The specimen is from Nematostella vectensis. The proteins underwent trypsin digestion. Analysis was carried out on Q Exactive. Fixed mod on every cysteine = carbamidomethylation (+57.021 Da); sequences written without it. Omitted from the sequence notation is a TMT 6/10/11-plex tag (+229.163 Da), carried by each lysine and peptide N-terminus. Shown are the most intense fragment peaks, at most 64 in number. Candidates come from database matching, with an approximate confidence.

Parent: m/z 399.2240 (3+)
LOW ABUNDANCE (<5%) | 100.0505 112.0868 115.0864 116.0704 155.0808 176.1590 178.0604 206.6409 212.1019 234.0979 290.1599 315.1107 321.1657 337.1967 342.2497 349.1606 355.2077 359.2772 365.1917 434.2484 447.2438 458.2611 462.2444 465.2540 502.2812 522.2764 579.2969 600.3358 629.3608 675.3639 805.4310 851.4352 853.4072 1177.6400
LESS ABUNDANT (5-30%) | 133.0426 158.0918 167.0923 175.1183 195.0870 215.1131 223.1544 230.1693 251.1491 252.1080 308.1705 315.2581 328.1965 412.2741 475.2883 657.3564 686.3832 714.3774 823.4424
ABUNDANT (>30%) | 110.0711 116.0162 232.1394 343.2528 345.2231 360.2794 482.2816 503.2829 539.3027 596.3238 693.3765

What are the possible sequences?
LCPGGHLGR (99%)

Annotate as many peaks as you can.
imm(H) = 110.0711; b2 = 503.2829; y3 = 345.2231; y4 = 482.2816; b1 = 343.2528; y6 = 596.3238; y2 = 232.1394; y7 = 693.3765; y5 = 539.3027; imm(C(cam)) = 133.0426; b5 = 714.3774; y1 = 175.1183; whole tag = 230.1693; a2 = 475.2883; internal GH = 195.0870; a1 = 315.2581; b4 = 657.3564; a5 = 686.3832; y2-NH3 = 215.1131; internal GH-CO = 167.0923; a6 = 823.4424; y1-NH3 = 158.0918; internal HL = 251.1491; internal GGH = 252.1080; internal HL-CO = 223.1544; internal GHL = 308.1705; y3-NH3 = 328.1965; imm(R-NH3) = 112.0868; internal GGHL = 365.1917; internal PGGH = 349.1606; internal PG = 155.0808; b6 = 851.4352; b3 = 600.3358; a4 = 629.3608; internal PGG = 212.1019; internal PGGHL = 462.2444; y8 = 853.4072; y4-NH3 = 465.2540; internal CPG = 315.1107; y6-NH3 = 579.2969; y5-NH3 = 522.2764